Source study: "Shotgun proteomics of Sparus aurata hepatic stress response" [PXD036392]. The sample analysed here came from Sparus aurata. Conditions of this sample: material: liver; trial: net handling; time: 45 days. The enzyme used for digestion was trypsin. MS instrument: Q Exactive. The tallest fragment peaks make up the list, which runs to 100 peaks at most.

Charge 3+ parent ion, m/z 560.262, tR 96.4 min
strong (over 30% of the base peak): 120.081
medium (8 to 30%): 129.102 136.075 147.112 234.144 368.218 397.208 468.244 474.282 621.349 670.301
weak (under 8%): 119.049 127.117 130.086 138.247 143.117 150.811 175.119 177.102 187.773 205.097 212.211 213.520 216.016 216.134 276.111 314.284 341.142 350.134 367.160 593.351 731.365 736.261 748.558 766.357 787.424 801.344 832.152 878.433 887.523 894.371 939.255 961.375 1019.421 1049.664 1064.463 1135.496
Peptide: FGIRFPC(cam)MSDAYSK, probability 99%
Modifications: carbamidomethylation on C7 | Formula: C75H111N19O21S2 | Theoretical neutral mass: 1677.7643 Da | Bonds covered: 11 of 13 | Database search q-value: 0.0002 | Protein: Purine nucleoside phosphorylase (pnp4b, A0A671UJG9) | Measured neutral mass: 1677.764 Da | Order taken from the database: I3-R4, S9-D10
Marked peaks:
mz,ion
147.11,y1
234.14,y2
397.21,y3
468.24,y4
670.30,y6
801.34,y7
961.38,y8
766.36,y13 2+
205.10,b2
474.28,b4
621.35,b5
878.43,b7
129.10,y1-H2O
130.09,y1-NH3
216.13,y2-H2O
177.10,a2
593.35,a5
350.13,int. DAY
120.08,imm F
136.08,imm Y